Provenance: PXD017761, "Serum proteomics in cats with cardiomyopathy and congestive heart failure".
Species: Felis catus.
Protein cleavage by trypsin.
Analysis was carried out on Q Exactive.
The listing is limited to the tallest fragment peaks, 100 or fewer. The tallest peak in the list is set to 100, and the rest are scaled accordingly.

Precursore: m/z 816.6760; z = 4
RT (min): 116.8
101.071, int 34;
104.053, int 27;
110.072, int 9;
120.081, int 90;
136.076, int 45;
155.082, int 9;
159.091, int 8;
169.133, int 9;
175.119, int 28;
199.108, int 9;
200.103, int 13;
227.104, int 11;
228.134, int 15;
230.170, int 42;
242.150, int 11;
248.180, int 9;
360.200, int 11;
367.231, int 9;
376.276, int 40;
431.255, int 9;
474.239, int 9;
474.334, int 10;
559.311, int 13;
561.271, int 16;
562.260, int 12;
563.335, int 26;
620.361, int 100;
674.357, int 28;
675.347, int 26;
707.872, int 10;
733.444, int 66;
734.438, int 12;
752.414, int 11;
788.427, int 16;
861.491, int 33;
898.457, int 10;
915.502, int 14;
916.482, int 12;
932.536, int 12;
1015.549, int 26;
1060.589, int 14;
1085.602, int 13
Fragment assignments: 175.119 is y1, 360.200 is y3, 474.239 is y4, 561.271 is y5, 674.357 is y6, 915.502 is y8, 1085.602 is y10, 563.335 is b3, 620.361 is b4, 733.444 is b5, 861.491 is b6, 932.536 is b7, 1060.589 is b8, 898.457 is y8-17, 200.103 is int QA, 228.134 is int IN, 242.150 is int IQ, 101.071 is imm(Q), 104.053 is imm(M), 136.076 is imm(Y), 230.170 is whole tag
First choice: [TMT6plex]-YVAGIQAQGGTN[Deamidated]INDAMLMAVQLLSNANR
Match probability: 20%
Also possible: [TMT6plex]-YVAGIQAQGGTNIN[Deamidated]DAMLMAVQLLSNANR (prob. 15%); anything else (prob. 65%)
These differ only in where the modification sits.
Precursor neutral mass: 3262.675 Da